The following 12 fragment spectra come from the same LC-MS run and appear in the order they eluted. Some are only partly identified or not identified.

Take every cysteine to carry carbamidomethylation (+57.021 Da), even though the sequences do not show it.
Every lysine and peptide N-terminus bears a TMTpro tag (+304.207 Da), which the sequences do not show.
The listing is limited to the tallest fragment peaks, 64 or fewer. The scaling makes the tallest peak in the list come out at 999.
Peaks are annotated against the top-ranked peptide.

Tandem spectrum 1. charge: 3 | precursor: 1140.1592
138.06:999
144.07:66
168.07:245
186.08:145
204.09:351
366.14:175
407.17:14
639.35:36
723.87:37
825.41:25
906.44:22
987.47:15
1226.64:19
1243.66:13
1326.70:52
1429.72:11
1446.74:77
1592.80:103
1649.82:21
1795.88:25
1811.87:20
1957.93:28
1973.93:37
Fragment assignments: no assignments
Rank 1: no reliable match

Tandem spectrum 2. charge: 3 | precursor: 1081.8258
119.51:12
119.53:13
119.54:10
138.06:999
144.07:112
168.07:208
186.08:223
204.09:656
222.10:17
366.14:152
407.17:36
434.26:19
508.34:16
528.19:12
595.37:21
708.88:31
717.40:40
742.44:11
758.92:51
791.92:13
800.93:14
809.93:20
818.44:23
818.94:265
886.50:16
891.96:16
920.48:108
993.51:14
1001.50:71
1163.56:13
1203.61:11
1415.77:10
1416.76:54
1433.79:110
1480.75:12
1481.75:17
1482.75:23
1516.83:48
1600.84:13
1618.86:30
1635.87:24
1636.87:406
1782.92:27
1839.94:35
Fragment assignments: [(508.34, "y2"), (595.37, "y3"), (742.44, "y4"), (886.50, "y6"), (434.26, "b1"), (138.06, "HexNAc fragment"), (144.07, "HexNAc fragment"), (168.07, "HexNAc-2H2O"), (186.08, "HexNAc-H2O"), (204.09, "HexNAc"), (366.14, "HexHexNAc"), (528.19, "Hex2HexNAc"), (717.40, "Y0^2"), (818.94, "Y1^2"), (891.96, "Y1+Fuc^2"), (920.48, "Y2^2"), (993.51, "Y2+Fuc^2"), (1001.50, "Y3^2"), (1163.56, "Y5^2"), (1433.79, "Y0"), (1636.87, "Y1"), (1782.92, "Y1+Fuc"), (1839.94, "Y2")]
Rank 1: EN(+1809.67)GSFSGK
Certainty: 90%
Calculated mass: 3242.4468 Da
Mass error: +2.7 ppm

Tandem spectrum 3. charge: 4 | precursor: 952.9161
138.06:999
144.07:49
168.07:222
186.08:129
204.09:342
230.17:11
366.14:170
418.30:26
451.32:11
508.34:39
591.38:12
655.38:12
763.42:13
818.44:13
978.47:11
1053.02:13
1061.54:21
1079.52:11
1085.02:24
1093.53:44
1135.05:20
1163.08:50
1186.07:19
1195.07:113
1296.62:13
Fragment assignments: [(451.32, "y1"), (508.34, "y2"), (655.38, "y3"), (818.44, "y4"), (978.47, "y5"), (1079.52, "y6"), (418.30, "b1"), (763.42, "b4"), (591.38, "y3-CH4SO"), (138.06, "HexNAc fragment"), (144.07, "HexNAc fragment"), (168.07, "HexNAc-2H2O"), (186.08, "HexNAc-H2O"), (204.09, "HexNAc"), (366.14, "HexHexNAc"), (1093.53, "Y0^2"), (1195.07, "Y1^2"), (1296.62, "Y2^2")]
Rank 1: ISEEN(+1622.58)ETTCYM(+15.99)GK
Certainty: 90%
Calculated mass: 3807.6344 Da
Mass error: +0.2 ppm

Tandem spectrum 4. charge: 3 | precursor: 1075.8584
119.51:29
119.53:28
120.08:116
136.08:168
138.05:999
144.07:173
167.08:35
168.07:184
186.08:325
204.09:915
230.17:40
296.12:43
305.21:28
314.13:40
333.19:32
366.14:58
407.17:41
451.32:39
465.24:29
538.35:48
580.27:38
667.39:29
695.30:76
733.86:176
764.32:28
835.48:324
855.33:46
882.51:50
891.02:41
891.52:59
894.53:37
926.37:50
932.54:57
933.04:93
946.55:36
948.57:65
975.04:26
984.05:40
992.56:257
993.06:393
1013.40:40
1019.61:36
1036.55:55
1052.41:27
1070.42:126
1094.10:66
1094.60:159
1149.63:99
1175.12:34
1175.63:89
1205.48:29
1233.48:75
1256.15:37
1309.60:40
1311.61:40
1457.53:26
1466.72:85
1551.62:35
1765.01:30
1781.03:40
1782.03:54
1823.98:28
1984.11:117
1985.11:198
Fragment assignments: [(451.32, "y1"), (538.35, "y2"), (667.39, "y3"), (835.48, "y5"), (948.57, "y6"), (1019.61, "y7"), (946.55, "b6"), (138.05, "HexNAc fragment"), (144.07, "HexNAc fragment"), (168.07, "HexNAc-2H2O"), (186.08, "HexNAc-H2O"), (204.09, "HexNAc"), (366.14, "HexHexNAc"), (891.02, "Y0^2"), (992.56, "Y1^2"), (1094.10, "Y2^2"), (1175.12, "Y3^2"), (1256.15, "Y4^2"), (1781.03, "Y0"), (1984.11, "Y1"), (305.21, "whole tag"), (891.52, "Y0^2 13C"), (993.06, "Y1^2 13C"), (1094.60, "Y2^2 13C"), (1175.63, "Y3^2 13C"), (1782.03, "Y0 13C"), (1985.11, "Y1 13C")]
Rank 1: NETLALPAESK plus an N-glycan near 1445 Da; its composition is open
Certainty: 90%

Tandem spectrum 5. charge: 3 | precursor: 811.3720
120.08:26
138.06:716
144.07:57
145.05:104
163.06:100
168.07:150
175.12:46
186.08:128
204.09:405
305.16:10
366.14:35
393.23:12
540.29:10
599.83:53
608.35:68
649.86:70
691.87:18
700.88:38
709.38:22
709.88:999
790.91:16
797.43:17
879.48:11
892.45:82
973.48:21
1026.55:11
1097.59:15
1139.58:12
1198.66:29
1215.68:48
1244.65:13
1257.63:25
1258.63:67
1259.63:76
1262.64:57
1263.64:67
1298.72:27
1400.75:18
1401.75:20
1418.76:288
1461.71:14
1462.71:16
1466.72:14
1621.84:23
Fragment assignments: [(175.12, "y1"), (393.23, "y3"), (540.29, "y4"), (797.43, "y7"), (305.16, "y2-NH3"), (138.06, "HexNAc fragment"), (144.07, "HexNAc fragment"), (168.07, "HexNAc-2H2O"), (186.08, "HexNAc-H2O"), (204.09, "HexNAc"), (366.14, "HexHexNAc"), (608.35, "Y0^2"), (709.88, "Y1^2"), (892.45, "Y3^2"), (973.48, "Y4^2"), (1215.68, "Y0"), (1418.76, "Y1"), (1621.84, "Y2"), (120.08, "F immonium")]
Rank 1: N(+1216.42)GSLFAFR
Certainty: 90%
Calculated mass: 2431.0961 Da
Mass error: -0.8 ppm

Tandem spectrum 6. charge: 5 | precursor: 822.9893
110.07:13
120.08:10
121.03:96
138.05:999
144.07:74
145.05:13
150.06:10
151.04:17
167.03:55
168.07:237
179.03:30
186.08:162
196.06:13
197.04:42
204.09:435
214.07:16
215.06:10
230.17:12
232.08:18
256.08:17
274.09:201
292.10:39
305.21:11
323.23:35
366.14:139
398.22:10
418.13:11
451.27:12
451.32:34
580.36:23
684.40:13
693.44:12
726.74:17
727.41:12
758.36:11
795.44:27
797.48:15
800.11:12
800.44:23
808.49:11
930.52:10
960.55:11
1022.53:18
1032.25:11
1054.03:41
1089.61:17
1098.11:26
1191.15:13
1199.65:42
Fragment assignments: [(451.32, "y1"), (580.36, "y2"), (693.44, "y3"), (684.40, "b3"), (797.48, "b4"), (960.55, "b5"), (138.05, "HexNAc fragment"), (144.07, "HexNAc fragment"), (168.07, "HexNAc-2H2O"), (186.08, "HexNAc-H2O"), (204.09, "HexNAc"), (274.09, "NeuAc-H2O"), (292.10, "NeuAc"), (366.14, "HexHexNAc"), (800.11, "Y1^3"), (1098.11, "Y0^2"), (1199.65, "Y1^2"), (110.07, "H immonium"), (305.21, "whole tag"), (800.44, "Y1^3 13C")]
Rank 1: LEHLYLNN(+1913.68)NSIEK via the M+2 peak
Certainty: 90%
Calculated mass: 4107.9013 Da

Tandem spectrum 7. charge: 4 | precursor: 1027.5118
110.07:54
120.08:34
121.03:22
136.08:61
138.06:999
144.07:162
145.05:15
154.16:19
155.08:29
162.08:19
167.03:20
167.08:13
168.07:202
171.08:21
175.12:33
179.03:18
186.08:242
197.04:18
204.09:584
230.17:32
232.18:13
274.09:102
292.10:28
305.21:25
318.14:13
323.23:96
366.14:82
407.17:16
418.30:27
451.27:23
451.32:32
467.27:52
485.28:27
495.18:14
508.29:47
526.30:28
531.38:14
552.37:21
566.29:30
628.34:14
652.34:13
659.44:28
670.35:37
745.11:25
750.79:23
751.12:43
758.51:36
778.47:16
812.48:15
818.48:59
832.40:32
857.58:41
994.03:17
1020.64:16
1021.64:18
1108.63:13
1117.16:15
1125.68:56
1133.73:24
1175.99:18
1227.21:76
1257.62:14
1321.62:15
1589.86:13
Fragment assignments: [(451.32, "y1"), (552.37, "y2"), (418.30, "b1"), (531.38, "b2"), (659.44, "b3"), (758.51, "b4"), (857.58, "b5"), (1020.64, "b6"), (1133.73, "b7"), (138.06, "HexNAc fragment"), (144.07, "HexNAc fragment"), (168.07, "HexNAc-2H2O"), (186.08, "HexNAc-H2O"), (204.09, "HexNAc"), (274.09, "NeuAc-H2O"), (292.10, "NeuAc"), (366.14, "HexHexNAc"), (750.79, "Y0^3"), (818.48, "Y1^3"), (1125.68, "Y0^2"), (1227.21, "Y1^2"), (110.07, "H immonium"), (136.08, "Y immonium"), (305.21, "whole tag"), (751.12, "Y0^3 13C"), (1021.64, "b6 13C")]
Rank 1: LLQVVYLHSNNITK, glycosylated (about 1857 Da of glycan, composition uncertain)
Certainty: 90%

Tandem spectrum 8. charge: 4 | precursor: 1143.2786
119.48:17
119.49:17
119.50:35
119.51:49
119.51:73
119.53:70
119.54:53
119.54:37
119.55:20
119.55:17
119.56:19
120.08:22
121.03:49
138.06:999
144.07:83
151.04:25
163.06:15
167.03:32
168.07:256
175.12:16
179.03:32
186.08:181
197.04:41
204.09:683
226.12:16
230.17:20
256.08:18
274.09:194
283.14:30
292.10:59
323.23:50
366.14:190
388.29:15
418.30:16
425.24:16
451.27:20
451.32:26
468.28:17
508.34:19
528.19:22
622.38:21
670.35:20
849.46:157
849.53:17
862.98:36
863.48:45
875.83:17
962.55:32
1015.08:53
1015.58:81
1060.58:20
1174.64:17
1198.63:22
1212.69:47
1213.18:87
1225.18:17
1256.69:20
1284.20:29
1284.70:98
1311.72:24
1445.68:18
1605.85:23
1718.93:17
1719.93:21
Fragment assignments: no assignments
Rank 1: no reliable match

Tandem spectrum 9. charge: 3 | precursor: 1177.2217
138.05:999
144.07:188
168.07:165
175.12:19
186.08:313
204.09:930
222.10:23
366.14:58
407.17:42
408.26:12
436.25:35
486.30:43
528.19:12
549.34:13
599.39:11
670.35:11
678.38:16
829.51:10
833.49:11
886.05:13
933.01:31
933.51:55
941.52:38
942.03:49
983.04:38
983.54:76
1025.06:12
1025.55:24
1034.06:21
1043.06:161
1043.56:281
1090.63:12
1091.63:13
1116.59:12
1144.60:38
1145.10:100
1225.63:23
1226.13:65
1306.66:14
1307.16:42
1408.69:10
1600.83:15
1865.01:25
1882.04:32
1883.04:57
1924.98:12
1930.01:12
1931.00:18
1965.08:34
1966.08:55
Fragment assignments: [(175.12, "y1"), (486.30, "y4"), (599.39, "y5"), (833.49, "y7"), (1090.63, "y10"), (436.25, "b1"), (549.34, "b2"), (678.38, "b3"), (408.26, "a1"), (138.05, "HexNAc fragment"), (144.07, "HexNAc fragment"), (168.07, "HexNAc-2H2O"), (186.08, "HexNAc-H2O"), (204.09, "HexNAc"), (366.14, "HexHexNAc"), (528.19, "Hex2HexNAc"), (941.52, "Y0^2"), (1043.06, "Y1^2"), (1144.60, "Y2^2"), (1225.63, "Y3^2"), (1306.66, "Y4^2"), (1882.04, "Y0"), (942.03, "Y0^2 13C"), (1043.56, "Y1^2 13C"), (1091.63, "y10 13C"), (1145.10, "Y2^2 13C"), (1226.13, "Y3^2 13C"), (1883.04, "Y0 13C")]
Rank 1: MIENGSLSFLPTLR plus an N-glycan near 1648 Da; its composition is open
Certainty: 90%

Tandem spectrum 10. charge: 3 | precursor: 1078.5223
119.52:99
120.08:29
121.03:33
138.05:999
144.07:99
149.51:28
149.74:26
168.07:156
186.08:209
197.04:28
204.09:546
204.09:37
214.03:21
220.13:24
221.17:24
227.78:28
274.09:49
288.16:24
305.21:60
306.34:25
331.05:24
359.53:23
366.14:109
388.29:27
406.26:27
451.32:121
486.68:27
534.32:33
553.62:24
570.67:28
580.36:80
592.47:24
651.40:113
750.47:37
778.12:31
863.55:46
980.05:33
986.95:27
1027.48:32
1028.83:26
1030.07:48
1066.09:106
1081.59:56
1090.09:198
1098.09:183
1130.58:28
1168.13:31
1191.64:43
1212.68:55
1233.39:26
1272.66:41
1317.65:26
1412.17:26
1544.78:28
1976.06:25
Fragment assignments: [(451.32, "y1"), (580.36, "y2"), (651.40, "y3"), (750.47, "y4"), (863.55, "y5"), (1212.68, "y8"), (138.05, "HexNAc fragment"), (144.07, "HexNAc fragment"), (168.07, "HexNAc-2H2O"), (186.08, "HexNAc-H2O"), (204.09, "HexNAc"), (366.14, "HexHexNAc"), (1098.09, "Y1^2"), (1272.66, "Y2+Fuc^2"), (120.08, "F immonium"), (305.21, "whole tag")]
Rank 1: NM(+15.99)TLFSDLVAEK plus an N-glycan near 1241 Da; its composition is open
Certainty: 90%

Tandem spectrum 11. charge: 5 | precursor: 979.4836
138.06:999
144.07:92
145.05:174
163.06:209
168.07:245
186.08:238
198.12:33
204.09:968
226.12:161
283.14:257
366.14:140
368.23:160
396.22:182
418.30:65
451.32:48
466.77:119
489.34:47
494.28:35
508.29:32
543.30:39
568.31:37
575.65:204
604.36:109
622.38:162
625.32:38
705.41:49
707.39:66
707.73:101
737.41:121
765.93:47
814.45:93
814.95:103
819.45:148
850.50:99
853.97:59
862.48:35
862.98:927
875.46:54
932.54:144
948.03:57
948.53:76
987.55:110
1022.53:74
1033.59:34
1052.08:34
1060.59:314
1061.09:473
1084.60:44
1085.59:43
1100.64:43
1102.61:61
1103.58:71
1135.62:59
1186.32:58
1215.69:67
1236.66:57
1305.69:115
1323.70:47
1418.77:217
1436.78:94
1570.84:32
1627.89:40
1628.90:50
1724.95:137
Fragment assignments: no assignments
Rank 1: unknown

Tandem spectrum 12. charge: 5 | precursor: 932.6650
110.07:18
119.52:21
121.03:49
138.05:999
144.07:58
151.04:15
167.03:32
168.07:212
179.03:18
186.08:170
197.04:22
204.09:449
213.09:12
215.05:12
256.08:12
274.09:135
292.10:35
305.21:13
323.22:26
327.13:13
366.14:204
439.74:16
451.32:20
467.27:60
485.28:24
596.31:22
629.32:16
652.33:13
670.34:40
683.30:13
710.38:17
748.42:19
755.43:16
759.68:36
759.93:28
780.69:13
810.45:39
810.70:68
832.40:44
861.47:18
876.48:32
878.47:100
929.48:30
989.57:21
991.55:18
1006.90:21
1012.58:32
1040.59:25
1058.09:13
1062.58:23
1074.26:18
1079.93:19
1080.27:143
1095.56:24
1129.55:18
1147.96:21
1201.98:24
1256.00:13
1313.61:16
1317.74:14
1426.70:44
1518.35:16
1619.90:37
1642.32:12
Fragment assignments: [(451.32, "y1"), (467.27, "y9^3"), (876.48, "b10^2"), (989.57, "b12^2"), (1058.09, "b13^2"), (748.42, "b14^3"), (1619.90, "b9-NH3"), (810.45, "b9-NH3^2"), (138.05, "HexNAc fragment"), (144.07, "HexNAc fragment"), (168.07, "HexNAc-2H2O"), (186.08, "HexNAc-H2O"), (204.09, "HexNAc"), (366.14, "HexHexNAc"), (759.68, "Y0^4"), (1012.58, "Y0^3"), (1080.27, "Y1^3"), (1147.96, "Y2^3"), (1201.98, "Y3^3"), (1256.00, "Y4^3"), (1518.35, "Y0^2"), (110.07, "H immonium"), (305.21, "whole tag"), (759.93, "Y0^4 13C")]
Rank 1: VDKDLQSLEDILHQVENK plus an N-glycan near 1623 Da; its composition is open, taking the precursor as the M+1 isotope peak
Certainty: 90%

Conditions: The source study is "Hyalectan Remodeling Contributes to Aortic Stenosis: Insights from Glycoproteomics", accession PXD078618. organism=Homo sapiens. Glycoproteomic profiling of human aortic valve leaflets to study extracellular matrix and proteoglycan (hyalectan) remodeling in calcific aortic valve disease. Control valves from transplant donors were compared with noncalcified and calcified regions of diseased valves, multiplexed by TMTpro labelling with a pooled reference channel. Proteins were cut into peptides with trypsin. Fragment spectra were generated by HCD and measured on Orbitrap Ascend.